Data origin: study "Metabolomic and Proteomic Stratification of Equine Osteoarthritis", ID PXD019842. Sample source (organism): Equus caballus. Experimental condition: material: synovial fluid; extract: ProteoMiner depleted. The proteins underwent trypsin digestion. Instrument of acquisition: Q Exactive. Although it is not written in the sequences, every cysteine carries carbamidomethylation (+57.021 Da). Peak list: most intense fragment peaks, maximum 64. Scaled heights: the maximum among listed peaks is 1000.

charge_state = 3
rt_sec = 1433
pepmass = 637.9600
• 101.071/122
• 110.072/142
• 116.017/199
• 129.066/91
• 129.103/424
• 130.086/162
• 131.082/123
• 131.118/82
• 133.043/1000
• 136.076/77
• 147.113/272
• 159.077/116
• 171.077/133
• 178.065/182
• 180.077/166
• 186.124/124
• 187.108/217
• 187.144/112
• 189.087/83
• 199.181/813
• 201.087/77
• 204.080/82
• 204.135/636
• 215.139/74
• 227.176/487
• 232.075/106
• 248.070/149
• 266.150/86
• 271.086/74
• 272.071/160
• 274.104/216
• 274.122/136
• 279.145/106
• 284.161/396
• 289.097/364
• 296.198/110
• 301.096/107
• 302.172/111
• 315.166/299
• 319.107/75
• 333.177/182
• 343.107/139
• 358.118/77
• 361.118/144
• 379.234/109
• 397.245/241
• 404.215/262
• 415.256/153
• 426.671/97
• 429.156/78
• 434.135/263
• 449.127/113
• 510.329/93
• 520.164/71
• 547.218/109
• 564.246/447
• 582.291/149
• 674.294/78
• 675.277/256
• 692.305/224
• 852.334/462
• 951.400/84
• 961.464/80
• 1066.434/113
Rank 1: LLSTLCSADVCQCAEGK - 99%
Modified residues: only the fixed ones | Intensity explained: 86% | Backbone bonds with an ion: 11 of 16 | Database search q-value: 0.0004 | Observed mass: 1910.858 Da | Order not shown by the fragments: S3-T4, L5-A8
Identified fragments: 133.043 = immonium C(cam) | 199.181 = a2 | 204.135 = y2 | 227.176 = b2 | 852.334 = y7 | 564.246 = y5 | 129.103 = y1-H2O | 284.161 = internal LST-H2O | 289.097 = internal CQ | 315.166 = y3-H2O | 147.113 = y1 | 434.135 = internal CSAD | 404.215 = y4 | 675.277 = y6-NH3 | 397.245 = b4-H2O | 692.305 = y6 | 187.108 = y2-NH3 | 274.104 = internal SAD | 333.177 = y3 | 130.086 = y1-NH3 | 415.256 = b4 | 248.070 = internal CS | 361.118 = internal CAE | 343.107 = internal CAE-H2O | 274.122 = internal LC | 171.077 = internal ST-H2O | 186.124 = y2-H2O | 131.082 = internal SA-CO | 101.071 = immonium Q | 159.077 = internal SA | 449.127 = internal CQC | 1066.434 = y9 | 187.144 = internal TL-CO | 302.172 = internal LST | 296.198 = b3-H2O | 547.218 = y5-NH3 | 301.096 = internal CSA-H2O | 232.075 = internal CA | 426.671 = y7 2+ | 510.329 = b5-H2O | 951.400 = y8 | 189.087 = internal ST | 204.080 = internal CA-CO | 961.464 = b9 | 674.294 = y6-H2O | 201.087 = internal AE | 319.107 = internal CSA | 215.139 = internal TL | 520.164 = internal CQCA